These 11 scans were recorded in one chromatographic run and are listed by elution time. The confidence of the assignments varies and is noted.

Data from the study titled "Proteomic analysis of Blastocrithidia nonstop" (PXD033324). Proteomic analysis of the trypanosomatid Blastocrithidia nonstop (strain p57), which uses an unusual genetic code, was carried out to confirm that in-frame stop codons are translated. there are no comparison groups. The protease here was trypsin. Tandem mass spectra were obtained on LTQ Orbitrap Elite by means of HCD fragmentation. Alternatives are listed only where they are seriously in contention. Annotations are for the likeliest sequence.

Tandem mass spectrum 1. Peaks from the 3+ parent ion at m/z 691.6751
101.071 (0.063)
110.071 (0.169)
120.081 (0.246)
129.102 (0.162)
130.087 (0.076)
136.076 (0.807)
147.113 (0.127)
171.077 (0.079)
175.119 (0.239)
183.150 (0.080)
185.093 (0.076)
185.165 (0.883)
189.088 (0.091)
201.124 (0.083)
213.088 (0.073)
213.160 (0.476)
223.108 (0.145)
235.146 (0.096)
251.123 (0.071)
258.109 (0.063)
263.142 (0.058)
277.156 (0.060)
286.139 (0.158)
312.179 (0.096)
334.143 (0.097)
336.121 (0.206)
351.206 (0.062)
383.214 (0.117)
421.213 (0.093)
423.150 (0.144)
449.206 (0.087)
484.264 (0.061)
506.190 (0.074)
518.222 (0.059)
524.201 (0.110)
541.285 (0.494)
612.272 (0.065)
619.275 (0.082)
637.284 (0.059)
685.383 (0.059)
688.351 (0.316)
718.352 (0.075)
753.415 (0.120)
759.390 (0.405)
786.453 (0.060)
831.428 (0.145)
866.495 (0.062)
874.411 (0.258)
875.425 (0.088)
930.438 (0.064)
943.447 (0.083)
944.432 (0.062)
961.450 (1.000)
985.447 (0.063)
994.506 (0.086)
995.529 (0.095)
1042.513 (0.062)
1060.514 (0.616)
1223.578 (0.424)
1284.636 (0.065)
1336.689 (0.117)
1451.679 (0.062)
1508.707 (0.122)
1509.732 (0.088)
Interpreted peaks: {"y1 +R": 175.119, "y2 +H": 312.179, "y3 +A": 383.214, "y4 +T": 484.264, "y5 +G": 541.285, "y6 +F": 688.351, "y7 +A": 759.390, "y8 +D": 874.411, "y9 +S": 961.450, "y13": 1451.679, "y14 +G": 1508.707, "y9-H2O": 943.447, "y9-NH3": 944.432, "b7-H2O": 718.352, "internal LS": 201.124, "internal YI": 277.156, "internal DAF": 334.143, "internal YGD": 336.121, "internal SYGD": 423.150, "H immonium": 110.071, "F immonium": 120.081, "Y immonium": 136.076}
Sequence: ILSSYGDVYISDAFGTAHR as its M+1 isotope [0.99]
Formula: C93H138N24O30
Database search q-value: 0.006

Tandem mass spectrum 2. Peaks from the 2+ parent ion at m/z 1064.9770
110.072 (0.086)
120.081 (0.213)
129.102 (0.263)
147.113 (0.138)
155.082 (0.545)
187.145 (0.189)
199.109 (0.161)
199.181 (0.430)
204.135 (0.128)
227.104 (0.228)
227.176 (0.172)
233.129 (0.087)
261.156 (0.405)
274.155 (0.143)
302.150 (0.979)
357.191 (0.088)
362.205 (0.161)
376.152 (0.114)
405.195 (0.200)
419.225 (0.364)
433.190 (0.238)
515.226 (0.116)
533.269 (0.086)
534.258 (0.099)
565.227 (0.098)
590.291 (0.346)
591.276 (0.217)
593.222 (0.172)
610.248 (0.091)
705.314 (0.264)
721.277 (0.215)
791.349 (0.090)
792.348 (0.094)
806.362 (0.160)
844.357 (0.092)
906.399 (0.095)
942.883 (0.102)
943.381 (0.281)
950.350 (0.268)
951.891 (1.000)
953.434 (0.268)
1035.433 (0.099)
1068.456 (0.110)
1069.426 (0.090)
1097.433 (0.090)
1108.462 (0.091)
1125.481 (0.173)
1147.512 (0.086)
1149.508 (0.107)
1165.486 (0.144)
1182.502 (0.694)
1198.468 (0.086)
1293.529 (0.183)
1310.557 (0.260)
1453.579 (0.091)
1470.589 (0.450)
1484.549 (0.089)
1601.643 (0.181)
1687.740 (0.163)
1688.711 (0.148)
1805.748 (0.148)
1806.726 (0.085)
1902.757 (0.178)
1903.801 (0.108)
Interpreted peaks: {"y1 +K": 147.113, "y2 +G": 204.135, "y3 +G": 261.156, "y4 +T": 362.205, "y5 +G": 419.225, "y6 +N": 533.269, "y7 +G": 590.291, "y8 +N[Deamidated]": 705.314, "y9 +T": 806.362, "y10 +F": 953.434, "y11 +D": 1068.456, "y12 +G": 1125.481, "y13 +G": 1182.502, "y14 +Q": 1310.557, "y15 +C[Carbamidomethyl]": 1470.589, "y16 +M": 1601.643, "y19 +PGF": 1902.757, "y19(2+)": 951.891, "b2 +II": 227.176, "y1-H2O": 129.102, "y12-NH3": 1108.462, "y13-NH3": 1165.486, "y14-NH3": 1293.529, "y15-NH3": 1453.579, "y19-H2O(2+)": 942.883, "y19-NH3(2+)": 943.381, "a2": 199.181, "internal PG": 155.082, "internal PGF": 302.150, "internal PGFM": 433.190, "internal PGFMC[Carbamidomethyl]": 593.222, "internal PGFMC[Carbamidomethyl]Q": 721.277, "F immonium": 120.081}
Sequence: IIPGFMC[Carbamidomethyl]QGGDFTN[Deamidated]GNGTGGK [0.60] or IIPGFMC[Carbamidomethyl]QGGDFTNGN[Deamidated]GTGGK [0.35]
The doubt is over which residue is modified.

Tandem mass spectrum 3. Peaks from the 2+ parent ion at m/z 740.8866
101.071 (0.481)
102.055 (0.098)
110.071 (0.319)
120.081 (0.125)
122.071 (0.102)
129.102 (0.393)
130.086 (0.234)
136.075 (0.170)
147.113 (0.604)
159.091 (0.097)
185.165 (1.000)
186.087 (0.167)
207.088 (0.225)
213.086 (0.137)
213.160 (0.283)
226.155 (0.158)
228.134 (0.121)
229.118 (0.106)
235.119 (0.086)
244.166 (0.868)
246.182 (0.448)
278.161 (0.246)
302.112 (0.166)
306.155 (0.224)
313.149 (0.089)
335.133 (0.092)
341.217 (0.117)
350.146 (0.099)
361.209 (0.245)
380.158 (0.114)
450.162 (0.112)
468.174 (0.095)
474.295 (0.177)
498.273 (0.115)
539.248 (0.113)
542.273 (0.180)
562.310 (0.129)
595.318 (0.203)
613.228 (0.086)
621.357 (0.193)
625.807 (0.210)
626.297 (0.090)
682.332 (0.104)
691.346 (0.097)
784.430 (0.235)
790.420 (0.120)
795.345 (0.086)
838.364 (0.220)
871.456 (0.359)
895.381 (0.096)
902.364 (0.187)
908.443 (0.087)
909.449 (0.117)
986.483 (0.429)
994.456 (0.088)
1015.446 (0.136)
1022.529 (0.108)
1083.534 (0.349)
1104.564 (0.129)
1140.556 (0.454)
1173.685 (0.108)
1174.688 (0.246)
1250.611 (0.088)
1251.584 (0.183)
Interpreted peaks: {"y1 +K": 147.113, "y2 +V": 246.182, "y3 +D": 361.209, "y4 +L": 474.295, "y5 +F": 621.357, "y6 +Y": 784.430, "y7 +S": 871.456, "y8 +N[Deamidated]": 986.483, "y9 +P": 1083.534, "y9(2+)": 542.273, "y10 +G": 1140.556, "b2 +LV": 213.160, "b3 +Q": 341.217, "y1-H2O": 129.102, "y1-NH3": 130.086, "y11-H2O": 1250.611, "y11-NH3": 1251.584, "y11-H2O(2+)": 625.807, "y11-NH3(2+)": 626.297, "a2": 185.165, "internal QG": 186.087, "internal PN[Deamidated]": 213.086, "internal VQ": 228.134, "internal LD": 229.118, "internal YFLD": 539.248, "Q immonium": 101.071, "F immonium": 120.081, "Y immonium": 136.075}
Sequence: LVQGPN[Deamidated]SYFLDVK [0.99]
Formula: C69H105N15O21
Precursor mass error: -1.6 ppm
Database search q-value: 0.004

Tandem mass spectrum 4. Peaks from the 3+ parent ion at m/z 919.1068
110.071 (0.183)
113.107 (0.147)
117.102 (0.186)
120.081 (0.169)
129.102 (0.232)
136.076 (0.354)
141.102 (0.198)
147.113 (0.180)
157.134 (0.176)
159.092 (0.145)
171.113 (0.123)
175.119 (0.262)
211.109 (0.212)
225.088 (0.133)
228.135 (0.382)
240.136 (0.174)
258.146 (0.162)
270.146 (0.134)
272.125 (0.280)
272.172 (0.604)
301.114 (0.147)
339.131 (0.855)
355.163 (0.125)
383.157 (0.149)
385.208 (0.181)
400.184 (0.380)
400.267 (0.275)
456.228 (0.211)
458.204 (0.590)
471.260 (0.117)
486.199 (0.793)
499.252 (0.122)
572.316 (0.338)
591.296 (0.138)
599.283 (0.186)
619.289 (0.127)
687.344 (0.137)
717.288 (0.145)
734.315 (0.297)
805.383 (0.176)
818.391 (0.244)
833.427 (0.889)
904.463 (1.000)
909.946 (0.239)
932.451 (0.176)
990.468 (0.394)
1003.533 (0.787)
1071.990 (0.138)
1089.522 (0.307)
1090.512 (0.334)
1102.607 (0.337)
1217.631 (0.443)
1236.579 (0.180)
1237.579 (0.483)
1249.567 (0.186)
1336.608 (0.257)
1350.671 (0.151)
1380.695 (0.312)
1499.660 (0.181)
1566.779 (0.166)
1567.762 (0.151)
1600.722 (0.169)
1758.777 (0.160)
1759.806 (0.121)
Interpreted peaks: {"y1 +R": 175.119, "y2 +P": 272.172, "y3 +K": 400.267, "y4(2+) +D": 258.146, "y5 +G": 572.316, "y6 +D": 687.344, "y7 +M": 818.391, "y9 +AT": 990.468, "y11 +C[Carbamidomethyl]V": 1249.567, "y12 +S": 1336.608, "y13 +Y": 1499.660, "y14 +T": 1600.722, "y16 +GT": 1758.777, "y20(2+)": 1071.990, "b2 +VQ": 228.135, "b4 +GD": 400.184, "b5 +V": 499.252, "b2-NH3": 211.109, "b4-NH3": 383.157, "a5": 471.260, "internal GDV": 272.125, "internal QGD": 301.114, "internal GDVI": 385.208, "Y immonium": 136.076}
Sequence: VQGDVIGVDLGTTYSC[Carbamidomethyl]VATMDGDKPR as its M+1 isotope [0.99]
Formula: C115H188N32O42S2
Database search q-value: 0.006

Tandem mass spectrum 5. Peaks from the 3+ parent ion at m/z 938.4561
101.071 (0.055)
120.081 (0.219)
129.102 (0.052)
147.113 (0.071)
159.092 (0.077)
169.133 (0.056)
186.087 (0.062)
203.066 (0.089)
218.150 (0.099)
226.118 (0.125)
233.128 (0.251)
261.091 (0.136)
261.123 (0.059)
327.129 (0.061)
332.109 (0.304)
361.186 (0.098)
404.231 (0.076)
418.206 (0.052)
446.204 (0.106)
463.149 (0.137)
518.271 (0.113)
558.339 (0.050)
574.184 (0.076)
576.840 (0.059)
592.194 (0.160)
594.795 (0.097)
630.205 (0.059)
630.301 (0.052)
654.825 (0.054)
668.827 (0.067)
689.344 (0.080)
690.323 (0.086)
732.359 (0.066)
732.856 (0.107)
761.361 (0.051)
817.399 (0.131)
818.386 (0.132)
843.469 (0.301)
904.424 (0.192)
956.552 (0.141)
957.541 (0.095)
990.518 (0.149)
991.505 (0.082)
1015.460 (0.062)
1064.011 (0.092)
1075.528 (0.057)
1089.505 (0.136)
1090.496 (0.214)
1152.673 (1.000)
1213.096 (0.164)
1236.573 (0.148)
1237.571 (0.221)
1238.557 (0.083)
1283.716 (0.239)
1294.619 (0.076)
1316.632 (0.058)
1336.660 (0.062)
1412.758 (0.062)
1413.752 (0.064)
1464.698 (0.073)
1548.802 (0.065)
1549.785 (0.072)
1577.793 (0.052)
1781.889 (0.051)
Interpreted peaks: {"y1 +K": 147.113, "y2 +A": 218.150, "y3 +W": 404.231, "y4 +N": 518.271, "y6 +GN": 689.344, "y8 +GA": 817.399, "y9 +S": 904.424, "y11 +GQ": 1089.505, "y12 +F": 1236.573, "y19(2+)": 1064.011, "y22(2+) +GQI": 1213.096, "y23(2+) +Y": 1294.619, "b3 +AGP": 226.118, "b5 +YG": 446.204, "b9": 990.518, "b13": 1464.698, "b13(2+)": 732.856, "b14 +I": 1577.793, "b16 +FG": 1781.889, "y1-H2O": 129.102, "y10-NH3": 1015.460, "a2": 101.071, "a14": 1549.785, "internal GAG": 186.087, "F immonium": 120.081, "W immonium": 159.092, "y12+i": 1237.571}
Sequence: AGPYGQIFRPDN[Deamidated]FIFGQSGAGNNWAK [0.75] or AGPYGQIFRPDNFIFGQSGAGN[Deamidated]NWAK [0.10]
The doubt is over which residue is modified.

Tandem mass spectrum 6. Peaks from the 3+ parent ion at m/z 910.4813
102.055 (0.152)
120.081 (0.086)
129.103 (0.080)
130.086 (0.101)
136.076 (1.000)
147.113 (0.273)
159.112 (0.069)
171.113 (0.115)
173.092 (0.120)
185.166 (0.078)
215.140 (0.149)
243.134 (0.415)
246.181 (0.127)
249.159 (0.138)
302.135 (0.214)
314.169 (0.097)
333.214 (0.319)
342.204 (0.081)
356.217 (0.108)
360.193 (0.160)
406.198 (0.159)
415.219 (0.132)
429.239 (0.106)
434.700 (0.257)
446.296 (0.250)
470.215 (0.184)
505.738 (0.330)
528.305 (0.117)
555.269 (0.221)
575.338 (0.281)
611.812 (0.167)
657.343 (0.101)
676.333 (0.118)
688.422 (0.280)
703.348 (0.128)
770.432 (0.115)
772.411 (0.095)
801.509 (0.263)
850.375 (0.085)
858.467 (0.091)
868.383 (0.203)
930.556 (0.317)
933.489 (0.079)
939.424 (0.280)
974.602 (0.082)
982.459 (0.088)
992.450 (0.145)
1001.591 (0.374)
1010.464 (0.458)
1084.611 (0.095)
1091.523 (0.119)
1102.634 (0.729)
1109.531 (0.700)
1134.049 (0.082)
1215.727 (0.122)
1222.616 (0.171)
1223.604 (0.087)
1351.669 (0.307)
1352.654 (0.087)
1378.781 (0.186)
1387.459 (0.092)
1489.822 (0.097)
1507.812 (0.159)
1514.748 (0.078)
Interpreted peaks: {"y1 +K": 147.113, "y2 +V": 246.181, "y3 +S": 333.214, "y4 +L": 446.296, "y5 +E": 575.338, "y6 +L": 688.422, "y7 +L": 801.509, "y8 +E": 930.556, "y9 +A": 1001.591, "y10 +T": 1102.634, "y11 +L": 1215.727, "y12 +Y": 1378.781, "y13 +E": 1507.812, "b2 +IG": 171.113, "y1-H2O": 129.103, "y1-NH3": 130.086, "y4-NH3(2+)": 215.140, "y10-H2O": 1084.611, "y13-H2O": 1489.822, "internal TA": 173.092, "internal LE": 243.134, "internal TAE": 302.135, "internal AEL": 314.169, "internal VLE": 342.204, "internal ELL": 356.217, "internal LEY": 406.198, "internal LTAE": 415.219, "E immonium": 102.055, "Y immonium": 136.076}
Sequence: IGASGAVYM[Oxidation]AAVLEYLTAELLELSVK as its M+2 isotope [0.90]
Formula: C124H203N27O39S

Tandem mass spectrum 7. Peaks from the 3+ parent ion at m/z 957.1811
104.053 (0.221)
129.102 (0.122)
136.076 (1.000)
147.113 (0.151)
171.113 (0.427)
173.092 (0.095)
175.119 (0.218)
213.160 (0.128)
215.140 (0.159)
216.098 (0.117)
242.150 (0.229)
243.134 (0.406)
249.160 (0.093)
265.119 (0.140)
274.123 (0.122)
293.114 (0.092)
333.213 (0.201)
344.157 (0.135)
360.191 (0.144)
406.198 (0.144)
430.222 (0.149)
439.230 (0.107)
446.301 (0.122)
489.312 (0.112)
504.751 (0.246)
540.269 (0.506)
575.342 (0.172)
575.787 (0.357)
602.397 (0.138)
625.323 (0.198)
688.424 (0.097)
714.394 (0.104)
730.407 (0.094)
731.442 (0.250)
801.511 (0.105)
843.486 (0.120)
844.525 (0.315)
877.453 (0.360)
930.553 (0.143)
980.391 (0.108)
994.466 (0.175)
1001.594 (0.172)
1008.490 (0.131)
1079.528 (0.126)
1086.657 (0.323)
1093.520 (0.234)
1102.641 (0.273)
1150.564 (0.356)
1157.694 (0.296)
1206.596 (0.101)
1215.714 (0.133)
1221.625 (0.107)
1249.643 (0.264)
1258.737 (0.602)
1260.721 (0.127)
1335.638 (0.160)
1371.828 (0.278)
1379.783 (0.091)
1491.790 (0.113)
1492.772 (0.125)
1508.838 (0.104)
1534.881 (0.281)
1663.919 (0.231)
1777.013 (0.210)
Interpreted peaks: nothing assigned
Sequence: unassigned

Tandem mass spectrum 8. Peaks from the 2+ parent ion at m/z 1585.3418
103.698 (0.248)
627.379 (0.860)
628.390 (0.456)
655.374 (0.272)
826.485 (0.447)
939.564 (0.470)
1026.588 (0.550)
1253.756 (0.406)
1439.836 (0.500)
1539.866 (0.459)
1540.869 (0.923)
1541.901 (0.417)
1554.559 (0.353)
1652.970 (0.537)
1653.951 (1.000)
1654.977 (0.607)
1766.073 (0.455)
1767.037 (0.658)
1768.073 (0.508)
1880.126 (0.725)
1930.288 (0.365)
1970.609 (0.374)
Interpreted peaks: {"y5": 627.379, "y7 +AQ": 826.485, "y8 +L": 939.564, "y9 +S": 1026.588, "y14": 1539.866, "y15 +L": 1652.970, "y16 +I": 1766.073, "y14+i": 1540.869}
Sequence: AQDEEVGDGTTSVIILTGEILSLAQPLLER as its M+2 isotope [0.60]

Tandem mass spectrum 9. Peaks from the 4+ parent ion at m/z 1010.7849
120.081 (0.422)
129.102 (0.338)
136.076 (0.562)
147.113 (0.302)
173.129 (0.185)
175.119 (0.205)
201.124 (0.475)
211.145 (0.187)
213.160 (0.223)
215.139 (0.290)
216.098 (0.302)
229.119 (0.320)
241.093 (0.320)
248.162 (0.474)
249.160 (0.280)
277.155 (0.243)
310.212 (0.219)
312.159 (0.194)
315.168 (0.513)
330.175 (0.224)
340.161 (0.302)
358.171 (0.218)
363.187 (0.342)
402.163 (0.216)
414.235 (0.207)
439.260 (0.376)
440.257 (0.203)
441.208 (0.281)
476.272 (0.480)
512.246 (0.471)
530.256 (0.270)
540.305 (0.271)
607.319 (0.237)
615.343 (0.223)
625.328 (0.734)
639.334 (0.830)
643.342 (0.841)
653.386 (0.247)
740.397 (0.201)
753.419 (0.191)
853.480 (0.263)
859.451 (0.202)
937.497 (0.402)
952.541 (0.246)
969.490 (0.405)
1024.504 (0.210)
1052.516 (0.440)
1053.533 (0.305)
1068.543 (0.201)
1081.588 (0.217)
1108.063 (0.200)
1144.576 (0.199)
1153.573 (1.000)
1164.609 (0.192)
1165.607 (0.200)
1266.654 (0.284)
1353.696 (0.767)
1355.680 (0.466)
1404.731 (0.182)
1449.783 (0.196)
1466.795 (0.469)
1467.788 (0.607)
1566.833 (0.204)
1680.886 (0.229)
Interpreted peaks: {"y1 +K": 147.113, "y2 +T": 248.162, "y3 +D": 363.187, "y4 +L": 476.272, "y5 +Y": 639.334, "y8 +GQI": 937.497, "y9 +D": 1052.516, "y10 +T": 1153.573, "y11 +I": 1266.654, "y12 +S": 1353.696, "y13 +I": 1466.795, "y21(2+)": 1164.609, "b5": 358.171, "b7 +TA": 530.256, "b8 +L": 643.342, "b9 +P": 740.397, "b10 +I": 853.480, "b11 +V": 952.541, "b12 +E": 1081.588, "y1-H2O": 129.102, "b4-H2O": 241.093, "b5-H2O": 340.161, "b6-H2O": 441.208, "b7-H2O": 512.246, "b8-H2O": 625.328, "a5": 330.175, "a8": 615.343, "internal VT-CO": 173.129, "internal VT": 201.124, "internal LP": 211.145, "internal IV": 213.160, "internal TL": 215.139, "internal TN": 216.098, "internal VE": 229.119, "internal YI-CO": 249.160, "internal YI": 277.155, "internal PIV": 310.212, "internal LSN": 315.168, "internal TDGQ": 402.163, "internal VTNV": 414.235, "internal PIVET": 540.305, "internal PIVETL": 653.386, "Y immonium": 136.076, "y13+i": 1467.788}
Sequence: GGGSVTALPIVETLSNDVTAYIVTNVISITDGQIYLDTK as its M+2 isotope [0.85] or GGGSVTALPIVETLSNDVTAYIVTN[Deamidated]VISITDGQIYLDTK as its M+1 isotope [0.05] or GGGSVTALPIVETLSN[Deamidated]DVTAYIVTNVISITDGQIYLDTK as its M+1 isotope [0.05]
Either deamidation, or the instrument picked a heavier isotope.
Formula: C179H293N43O62

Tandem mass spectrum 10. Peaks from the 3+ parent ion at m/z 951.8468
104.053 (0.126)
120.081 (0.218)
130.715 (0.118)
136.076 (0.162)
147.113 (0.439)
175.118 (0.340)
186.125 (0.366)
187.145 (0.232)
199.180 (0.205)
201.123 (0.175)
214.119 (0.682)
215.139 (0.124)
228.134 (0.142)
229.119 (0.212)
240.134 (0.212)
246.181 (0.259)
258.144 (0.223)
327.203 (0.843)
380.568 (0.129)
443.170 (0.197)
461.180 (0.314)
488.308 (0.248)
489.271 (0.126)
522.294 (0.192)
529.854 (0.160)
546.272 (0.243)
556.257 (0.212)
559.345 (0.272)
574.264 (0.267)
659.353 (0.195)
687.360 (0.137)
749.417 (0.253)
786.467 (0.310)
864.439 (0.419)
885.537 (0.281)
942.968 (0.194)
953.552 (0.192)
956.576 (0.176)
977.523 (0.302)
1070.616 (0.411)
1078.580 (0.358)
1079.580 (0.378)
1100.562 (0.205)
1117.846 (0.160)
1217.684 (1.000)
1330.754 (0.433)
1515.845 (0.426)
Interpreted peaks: {"y1 +K": 147.113, "y2 +V": 246.181, "y4 +FE": 522.294, "y7 +GGI": 749.417, "y8 +D": 864.439, "y9 +I": 977.523, "y9(2+)": 489.271, "y10 +T": 1078.580, "b2 +NV": 214.119, "b3 +L": 327.203, "a2": 186.125, "internal LGG": 228.134, "F immonium": 120.081, "y10+i": 1079.580}
Sequence: NVLIFDLGGGTFDVTLLTIDGGIFEVK [0.90]
Formula: C133H209N29O40
Precursor mass error: -0.9 ppm

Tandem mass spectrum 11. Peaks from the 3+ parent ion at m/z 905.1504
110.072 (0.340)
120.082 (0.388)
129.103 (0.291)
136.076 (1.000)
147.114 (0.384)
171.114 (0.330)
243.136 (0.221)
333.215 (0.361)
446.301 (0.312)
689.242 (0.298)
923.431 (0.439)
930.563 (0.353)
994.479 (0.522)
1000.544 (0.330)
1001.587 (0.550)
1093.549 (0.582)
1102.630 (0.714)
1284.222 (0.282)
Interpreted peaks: {"y1 +K": 147.114, "y3 +SV": 333.215, "y4 +L": 446.301, "y8": 930.563, "y9 +A": 1001.587, "y10 +T": 1102.630, "b2 +IG": 171.114, "y1-H2O": 129.103, "internal LE": 243.136, "Y immonium": 136.076}
Sequence: IGASGAVYMAAVLEYLTAELLELSVK as its M+2 isotope [0.90]
Formula: C124H203N27O38S